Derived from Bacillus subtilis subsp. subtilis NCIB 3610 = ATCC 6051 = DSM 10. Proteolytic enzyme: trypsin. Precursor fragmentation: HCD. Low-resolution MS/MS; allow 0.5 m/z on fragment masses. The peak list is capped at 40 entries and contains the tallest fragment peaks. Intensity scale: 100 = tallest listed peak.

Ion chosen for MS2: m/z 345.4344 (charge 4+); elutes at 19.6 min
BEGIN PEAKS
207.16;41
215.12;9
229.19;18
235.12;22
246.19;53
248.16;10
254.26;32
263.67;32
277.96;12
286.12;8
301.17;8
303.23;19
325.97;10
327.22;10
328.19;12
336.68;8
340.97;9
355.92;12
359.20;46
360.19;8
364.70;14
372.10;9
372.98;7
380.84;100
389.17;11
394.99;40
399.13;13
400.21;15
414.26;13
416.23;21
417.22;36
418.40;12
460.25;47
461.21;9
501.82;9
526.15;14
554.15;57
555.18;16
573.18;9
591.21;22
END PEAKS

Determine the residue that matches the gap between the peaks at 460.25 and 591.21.
The gap amounts to 130.96; the matching residue is methionine (M) at residue mass 131.04.

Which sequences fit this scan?
  RPYHPHMTLAR (high)

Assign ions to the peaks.
y2 (246.19), b2 (254.26), b6³⁺ (263.67), y3 (359.20), y3 13C (360.19), y6²⁺ (364.70), a3 (389.17), b6²⁺ (394.99), b3-H2O (399.13), b3-NH3 (400.21), b3 (417.22), b3 13C (418.40), y4 (460.25), y4 13C (461.21), b4 (554.15), b4 13C (555.18), y5 (591.21)

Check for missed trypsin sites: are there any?
No, none.